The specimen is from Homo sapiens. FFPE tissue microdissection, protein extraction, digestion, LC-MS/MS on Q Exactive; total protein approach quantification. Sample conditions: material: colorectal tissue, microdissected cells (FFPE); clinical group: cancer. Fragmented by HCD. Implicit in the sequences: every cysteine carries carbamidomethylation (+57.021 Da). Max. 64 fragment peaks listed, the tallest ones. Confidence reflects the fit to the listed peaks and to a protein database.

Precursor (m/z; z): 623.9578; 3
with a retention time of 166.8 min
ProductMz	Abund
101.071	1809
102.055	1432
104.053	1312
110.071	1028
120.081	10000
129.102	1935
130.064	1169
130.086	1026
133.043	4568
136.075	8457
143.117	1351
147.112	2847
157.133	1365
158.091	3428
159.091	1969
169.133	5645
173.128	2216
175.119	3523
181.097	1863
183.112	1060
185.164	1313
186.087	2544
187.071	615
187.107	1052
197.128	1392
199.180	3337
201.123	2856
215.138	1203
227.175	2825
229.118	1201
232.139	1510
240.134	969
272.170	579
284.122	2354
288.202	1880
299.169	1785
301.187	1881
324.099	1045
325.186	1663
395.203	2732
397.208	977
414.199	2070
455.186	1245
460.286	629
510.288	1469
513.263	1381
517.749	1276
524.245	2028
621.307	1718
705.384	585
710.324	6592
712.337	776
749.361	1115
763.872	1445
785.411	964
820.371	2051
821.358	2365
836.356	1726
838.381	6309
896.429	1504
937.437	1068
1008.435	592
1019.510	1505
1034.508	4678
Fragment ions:
- imm Y, 136.08
- y5, 710.32
- y6, 838.38
- PV-CO internal, 169.13
- y8, 1034.51
- imm C(cam), 133.04
- y1, 175.12
- a2, 158.09
- LD-CO internal, 201.12
- y3, 395.20
- b2, 186.09
- y6-NH3, 821.36
- b4, 414.20
- y6-H2O, 820.37
- y4, 524.25
- imm W, 159.09
- imm Q, 101.07
- b3, 299.17
- b7, 836.36
- PVQ internal, 325.19
- y2, 232.14
- imm E, 102.06
- PV internal, 197.13
- b5, 513.26
- y8^2, 517.75
- LD internal, 229.12
- y7, 937.44
- YC internal, 324.10
Call: NALDVYCPVQWEYGR
Assignment confidence: 0.99
Elemental formula: C84H120N22O25S
Precursor neutral mass: 1868.852 Da